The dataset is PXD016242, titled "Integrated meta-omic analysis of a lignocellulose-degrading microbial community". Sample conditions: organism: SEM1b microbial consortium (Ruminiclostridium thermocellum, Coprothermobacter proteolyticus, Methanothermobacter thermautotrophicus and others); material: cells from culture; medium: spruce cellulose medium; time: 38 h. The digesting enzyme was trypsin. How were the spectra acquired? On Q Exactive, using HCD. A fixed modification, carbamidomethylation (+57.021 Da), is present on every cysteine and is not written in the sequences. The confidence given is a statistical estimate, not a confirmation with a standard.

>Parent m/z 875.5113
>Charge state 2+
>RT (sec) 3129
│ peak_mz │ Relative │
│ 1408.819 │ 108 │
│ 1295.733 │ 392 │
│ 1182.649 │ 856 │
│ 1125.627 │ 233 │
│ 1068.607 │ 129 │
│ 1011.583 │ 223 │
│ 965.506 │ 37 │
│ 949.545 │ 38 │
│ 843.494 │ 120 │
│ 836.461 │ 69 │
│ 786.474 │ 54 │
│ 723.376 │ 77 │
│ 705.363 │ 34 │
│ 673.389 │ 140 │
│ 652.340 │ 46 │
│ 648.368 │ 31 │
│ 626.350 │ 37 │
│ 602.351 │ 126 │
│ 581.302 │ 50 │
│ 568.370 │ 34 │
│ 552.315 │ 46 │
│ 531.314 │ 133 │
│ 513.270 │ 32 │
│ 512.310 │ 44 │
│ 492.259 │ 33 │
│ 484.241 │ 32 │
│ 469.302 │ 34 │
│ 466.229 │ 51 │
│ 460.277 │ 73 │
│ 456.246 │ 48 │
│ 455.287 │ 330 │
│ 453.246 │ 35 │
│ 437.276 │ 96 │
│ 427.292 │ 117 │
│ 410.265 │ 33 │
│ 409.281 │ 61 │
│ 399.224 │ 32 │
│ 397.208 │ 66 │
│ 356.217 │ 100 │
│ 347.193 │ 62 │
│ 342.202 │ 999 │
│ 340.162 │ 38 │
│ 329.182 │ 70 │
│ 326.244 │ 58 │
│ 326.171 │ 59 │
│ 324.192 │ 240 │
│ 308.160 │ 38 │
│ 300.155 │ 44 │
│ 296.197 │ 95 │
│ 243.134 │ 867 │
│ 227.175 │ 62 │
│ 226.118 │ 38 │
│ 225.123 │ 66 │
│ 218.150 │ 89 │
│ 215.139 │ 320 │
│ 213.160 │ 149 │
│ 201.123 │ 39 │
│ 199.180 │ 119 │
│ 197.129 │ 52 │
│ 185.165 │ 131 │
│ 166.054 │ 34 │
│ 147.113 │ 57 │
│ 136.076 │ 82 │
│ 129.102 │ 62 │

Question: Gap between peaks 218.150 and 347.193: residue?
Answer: Difference 129.043, in line with glutamate (E) (residue mass 129.043).

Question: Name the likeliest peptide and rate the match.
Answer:
#1 ELVIIGGGPAGLAAAIEAK [very strong, 99%]

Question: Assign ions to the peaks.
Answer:
129.102,y1-H2O
147.113,y1
185.165,int LV-CO
199.180,int II-CO
201.123,y2-NH3
213.160,int LV
215.139,a2
218.150,y2
225.123,b2-H2O
226.118,int GPA
227.175,int II
243.134,b2
324.192,b3-H2O
326.244,int LVI
329.182,y3-H2O
342.202,b3
347.193,y3
427.292,a4
437.276,b4-H2O
455.287,b4
460.277,y4
531.314,y5
568.370,b5
602.351,y6
648.368,y15²⁺
673.389,y7
786.474,y8
843.494,y9
1011.583,y11
1068.607,y12
1125.627,y13
1182.649,y14
1295.733,y15
1408.819,y16

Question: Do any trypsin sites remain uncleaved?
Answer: There are none.

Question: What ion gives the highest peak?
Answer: The m/z 342.202 peak is b3, meaning the first 3 residues (ELV), charge 1+.